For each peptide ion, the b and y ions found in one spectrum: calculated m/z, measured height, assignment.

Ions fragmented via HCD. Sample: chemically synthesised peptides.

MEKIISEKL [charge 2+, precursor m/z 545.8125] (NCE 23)
132.102 22 y1
260.197 45 y2
261.090 38 b2
415.771 48 y7^2+
476.271 48 y4
480.265 100 b8^2+
502.269 53 b4
589.356 34 y5
615.353 51 b5
702.440 45 y6
830.535 55 y7
831.428 51 b7
959.577 32 y8

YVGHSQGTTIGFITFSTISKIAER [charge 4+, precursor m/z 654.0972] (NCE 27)
175.119 3 y1
229.113 4 b4^2+
235.141 6 y6^3+
263.139 5 b2
375.199 3 y3
415.693 3 b8^2+
457.219 20 b4
466.217 4 b9^2+
551.270 4 b11^2+
576.325 15 y10^2+
626.848 47 y11^2+
683.390 26 y12^2+
703.410 6 y6
756.925 24 y13^2+
765.409 4 y21^3+
784.417 10 y22^3+
785.435 100 y14^2+
830.379 3 b8
841.977 14 y15^2+
892.501 6 y16^2+
931.427 16 b9
1101.532 5 b11
1248.601 4 b12
1252.690 4 y11

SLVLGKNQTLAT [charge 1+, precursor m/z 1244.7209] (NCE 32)
201.123 46 b2
300.192 100 b3
413.276 21 b4
470.297 18 b5
598.392 14 b6
712.435 44 b7
775.431 16 y7
832.452 26 y8
840.494 24 b8
941.541 15 b9
945.536 18 y9
1054.625 16 b10
1125.663 14 b11

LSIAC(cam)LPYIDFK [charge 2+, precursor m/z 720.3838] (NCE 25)
147.113 20 y1
201.123 43 b2
294.181 15 y2
314.207 22 b3
385.245 22 b4
409.208 17 y3
528.265 8 y8^2+
563.784 16 y9^2+
620.326 26 y10^2+
658.359 12 b6
782.408 100 y6
895.492 43 y7
1055.523 77 y8
1126.560 66 y9
1239.644 12 y10